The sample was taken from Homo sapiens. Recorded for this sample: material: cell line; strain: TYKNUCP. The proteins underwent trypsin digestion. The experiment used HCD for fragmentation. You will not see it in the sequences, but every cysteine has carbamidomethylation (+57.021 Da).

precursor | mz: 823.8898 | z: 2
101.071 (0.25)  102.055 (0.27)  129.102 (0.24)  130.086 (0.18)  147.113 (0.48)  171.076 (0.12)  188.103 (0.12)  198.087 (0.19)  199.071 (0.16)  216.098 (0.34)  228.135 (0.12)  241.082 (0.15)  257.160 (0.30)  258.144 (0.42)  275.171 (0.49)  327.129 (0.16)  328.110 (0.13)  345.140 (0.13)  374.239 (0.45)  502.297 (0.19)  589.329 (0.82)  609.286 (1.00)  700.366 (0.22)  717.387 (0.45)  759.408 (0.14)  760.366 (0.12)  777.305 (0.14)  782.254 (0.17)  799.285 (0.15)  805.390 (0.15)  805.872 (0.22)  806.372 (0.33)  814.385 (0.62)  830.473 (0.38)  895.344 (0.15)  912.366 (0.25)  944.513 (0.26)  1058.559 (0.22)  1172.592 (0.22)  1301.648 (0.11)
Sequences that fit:
1) QSEENNNLQSQVQK selected as M+1 (confidence 0.90)
Modified residues: none
Chemical formula: C65H108N22O28
Share of listed intensity explained: 76%
From protein: Retrotransposon-derived protein PEG10 (PEG10, Q86TG7)
Position in protein: 23-36
Observed mass: 1645.765 Da (M+1 peak)
Annotation:
101.071	a1
102.055	E immonium
129.102	y1-H2O
130.086	y1-NH3
147.113	y1
188.103	a2
198.087	b2-H2O
199.071	b2-NH3
216.098	b2
228.135	NL internal
257.160	y2-H2O
258.144	y2-NH3
275.171	y2
327.129	b3-H2O
328.110	b3-NH3
345.140	b3
374.239	y3
502.297	y4
589.329	y5
700.366	y6-NH3
717.387	y6
799.285	b7-NH3
814.385	prec-H2O²⁺
830.473	y7
912.366	b8-NH3
944.513	y8
1058.559	y9
1172.592	y10
1301.648	y11